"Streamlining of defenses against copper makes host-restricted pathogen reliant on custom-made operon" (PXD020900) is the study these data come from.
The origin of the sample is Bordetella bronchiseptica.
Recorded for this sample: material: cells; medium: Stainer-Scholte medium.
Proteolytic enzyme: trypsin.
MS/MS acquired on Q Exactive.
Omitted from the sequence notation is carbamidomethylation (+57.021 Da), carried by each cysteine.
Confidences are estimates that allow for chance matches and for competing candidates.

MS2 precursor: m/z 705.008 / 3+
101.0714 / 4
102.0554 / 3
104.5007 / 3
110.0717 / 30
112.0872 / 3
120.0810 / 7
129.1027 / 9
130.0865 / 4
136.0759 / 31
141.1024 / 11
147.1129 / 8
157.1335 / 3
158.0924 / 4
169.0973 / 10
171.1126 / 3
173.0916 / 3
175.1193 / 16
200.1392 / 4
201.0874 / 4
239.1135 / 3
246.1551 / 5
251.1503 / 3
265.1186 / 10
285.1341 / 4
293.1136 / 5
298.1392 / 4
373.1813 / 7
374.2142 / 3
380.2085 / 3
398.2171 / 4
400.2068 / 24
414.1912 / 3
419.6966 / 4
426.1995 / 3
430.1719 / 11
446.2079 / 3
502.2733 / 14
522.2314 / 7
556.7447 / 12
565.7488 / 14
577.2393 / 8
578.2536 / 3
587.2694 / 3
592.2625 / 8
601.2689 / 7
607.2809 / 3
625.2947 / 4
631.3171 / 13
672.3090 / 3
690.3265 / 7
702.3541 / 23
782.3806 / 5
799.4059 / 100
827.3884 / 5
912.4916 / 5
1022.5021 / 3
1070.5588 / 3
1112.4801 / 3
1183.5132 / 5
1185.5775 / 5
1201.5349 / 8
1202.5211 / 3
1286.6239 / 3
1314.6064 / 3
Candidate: YEHFIHTDSALPAEQQAR (firm, 99%)
Elemental formula: C93H137N27O30 | Calculated mass: 2112.0025 Da | Explained intensity: 88% | Bonds covered: 16 of 17 | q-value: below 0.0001 | Protein: Phosphoribosylformylglycinamidine synthase (purL, A0ABR4RA34) | Protein positions: 39-56 | Organism: Bordetella bronchiseptica | Measured neutral mass: 2112.002 Da
Annotation: Imm-Q (101.0714), Imm-E (102.0554), Imm-H (110.0717), Imm-R-NH3 (112.0872), Imm-F (120.0810), Imm-Y (136.0759), internal PA-CO (141.1024), y1-NH3+ (158.0924), internal PA (169.0973), internal AE-CO (173.0916), y1+ (175.1193), internal AE (201.0874), internal HT (239.1135), y2+ (246.1551), internal IH (251.1503), a2+ (265.1186), internal HF (285.1341), b2+ (293.1136), internal PAE (298.1392), y3+ (374.2142), internal HFI (398.2171), y7++ (400.2068), b6++ (414.1912), internal PAEQ (426.1995), b3+ (430.1719), y4+ (502.2733), b8++ (522.2314), b9-H2O++ (556.7447), b9++ (565.7488), b4+ (577.2393), b10-H2O++ (592.2625), b10++ (601.2689), internal PAEQQA (625.2947), y5+ (631.3171), b5-H2O+ (672.3090), b5+ (690.3265), y6+ (702.3541), y7-NH3+ (782.3806), y7+ (799.4059), b6+ (827.3884), y8+ (912.4916), y10+ (1070.5588), b9-H2O+ (1112.4801), b10-H2O+ (1183.5132), y11+ (1185.5775), b10+ (1201.5349), y12+ (1286.6239), b11+ (1314.6064)